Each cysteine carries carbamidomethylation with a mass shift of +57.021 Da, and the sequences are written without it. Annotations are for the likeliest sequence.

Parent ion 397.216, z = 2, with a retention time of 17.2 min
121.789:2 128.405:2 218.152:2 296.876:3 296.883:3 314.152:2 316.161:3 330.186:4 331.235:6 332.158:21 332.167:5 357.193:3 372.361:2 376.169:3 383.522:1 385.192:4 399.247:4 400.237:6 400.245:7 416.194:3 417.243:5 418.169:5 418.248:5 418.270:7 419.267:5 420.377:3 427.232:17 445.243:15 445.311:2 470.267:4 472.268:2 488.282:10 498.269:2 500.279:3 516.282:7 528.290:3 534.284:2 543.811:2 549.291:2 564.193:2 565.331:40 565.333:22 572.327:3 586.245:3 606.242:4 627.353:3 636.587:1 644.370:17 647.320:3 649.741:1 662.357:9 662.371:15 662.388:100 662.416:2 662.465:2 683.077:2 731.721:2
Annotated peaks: 218.152: y2, 314.152: int(PFS-H2O), 331.235: y3, 332.158: int(PFS), 376.169: b3, 418.270: y4, 445.243: int(PFSI), 516.282: int(PFSIA), 565.333: y5, 644.370: y6-H2O, 647.320: b6, 662.388: y6
Candidates:
* MPFSIAK	almost certain
Modified residues: none
Molecular formula: C37H60N8O9S
Calculated mass: 792.4204 Da
Share of listed intensity explained: 49%
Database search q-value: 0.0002
Source protein: Transcription termination/antitermination protein NusA (nusA, A0A290MP63)
Taxon: Caulobacter vibrioides
Observed mass: 792.417 Da

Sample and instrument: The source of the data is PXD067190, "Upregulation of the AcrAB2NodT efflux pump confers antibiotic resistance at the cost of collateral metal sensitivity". The sample is from Caulobacter vibrioides. Sample details: material: whole cells (total protein fraction). Digestion of the proteins employed trypsin. Tandem mass spectra were obtained on timsTOF Pro.